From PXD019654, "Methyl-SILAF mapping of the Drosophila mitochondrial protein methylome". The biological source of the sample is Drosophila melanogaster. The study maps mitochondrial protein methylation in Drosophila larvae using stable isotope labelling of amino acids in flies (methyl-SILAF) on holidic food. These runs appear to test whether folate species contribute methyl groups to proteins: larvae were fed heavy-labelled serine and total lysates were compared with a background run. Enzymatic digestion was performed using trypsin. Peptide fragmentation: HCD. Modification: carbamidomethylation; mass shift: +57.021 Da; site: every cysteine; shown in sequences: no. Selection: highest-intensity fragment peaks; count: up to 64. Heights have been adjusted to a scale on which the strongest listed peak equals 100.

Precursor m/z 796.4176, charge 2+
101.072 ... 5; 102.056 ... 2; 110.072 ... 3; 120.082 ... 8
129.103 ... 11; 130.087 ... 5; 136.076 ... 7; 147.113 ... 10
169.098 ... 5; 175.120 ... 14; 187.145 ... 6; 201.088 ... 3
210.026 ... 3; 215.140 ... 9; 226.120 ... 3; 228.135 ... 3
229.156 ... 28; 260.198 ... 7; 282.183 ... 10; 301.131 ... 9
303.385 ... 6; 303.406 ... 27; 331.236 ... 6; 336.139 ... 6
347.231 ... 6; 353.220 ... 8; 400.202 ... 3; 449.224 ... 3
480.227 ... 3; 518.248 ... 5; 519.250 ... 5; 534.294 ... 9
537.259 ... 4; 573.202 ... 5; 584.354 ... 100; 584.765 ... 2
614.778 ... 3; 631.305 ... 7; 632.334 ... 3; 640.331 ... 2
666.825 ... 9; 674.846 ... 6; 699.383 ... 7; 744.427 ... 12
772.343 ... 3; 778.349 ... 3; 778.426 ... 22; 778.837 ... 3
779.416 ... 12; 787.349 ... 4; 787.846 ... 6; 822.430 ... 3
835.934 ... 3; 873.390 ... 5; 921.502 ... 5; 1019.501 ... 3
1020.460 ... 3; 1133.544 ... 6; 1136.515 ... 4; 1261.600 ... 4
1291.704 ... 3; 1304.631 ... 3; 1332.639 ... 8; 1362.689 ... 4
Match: YHVDRSDFLQALK [98%]
Chemical formula: C72H110N20O21
Calculated mass: 1590.8154 Da
Error: +3.3 ppm
Backbone bonds with an ion: 9 of 12
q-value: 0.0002
Measured neutral mass: 1590.821 Da
Stretches of unproven order: Y1-H2, D4-R5, S6-D7
Peak assignments:
101.072 ... 5 = imm(Q); 102.056 ... 2 = ?; 110.072 ... 3 = imm(H); 120.082 ... 8 = imm(F)
129.103 ... 11 = y1-H2O; 130.087 ... 5 = y1-NH3; 136.076 ... 7 = imm(Y); 147.113 ... 10 = y1
169.098 ... 5 = ?; 175.120 ... 14 = ?; 187.145 ... 6 = ?; 201.088 ... 3 = ?
210.026 ... 3 = ?; 215.140 ... 9 = ?; 226.120 ... 3 = ?; 228.135 ... 3 = ?
229.156 ... 28 = ?; 260.198 ... 7 = y2; 282.183 ... 10 = ?; 301.131 ... 9 = b2
303.385 ... 6 = ?; 303.406 ... 27 = ?; 331.236 ... 6 = y3; 336.139 ... 6 = ?
347.231 ... 6 = ?; 353.220 ... 8 = ?; 400.202 ... 3 = b3; 449.224 ... 3 = ?
480.227 ... 3 = ?; 518.248 ... 5 = ?; 519.250 ... 5 = ?; 534.294 ... 9 = ?
537.259 ... 4 = ?; 573.202 ... 5 = ?; 584.354 ... 100 = ?; 584.765 ... 2 = ?
614.778 ... 3 = ?; 631.305 ... 7 = b10(2+); 632.334 ... 3 = ?; 640.331 ... 2 = ?
666.825 ... 9 = b11(2+); 674.846 ... 6 = ?; 699.383 ... 7 = ?; 744.427 ... 12 = ?
772.343 ... 3 = ?; 778.349 ... 3 = ?; 778.426 ... 22 = ?; 778.837 ... 3 = ?
779.416 ... 12 = ?; 787.349 ... 4 = ?; 787.846 ... 6 = ?; 822.430 ... 3 = ?
835.934 ... 3 = ?; 873.390 ... 5 = b7; 921.502 ... 5 = y8; 1019.501 ... 3 = ?
1020.460 ... 3 = b8; 1133.544 ... 6 = b9; 1136.515 ... 4 = ?; 1261.600 ... 4 = b10
1291.704 ... 3 = y11; 1304.631 ... 3 = ?; 1332.639 ... 8 = b11; 1362.689 ... 4 = ?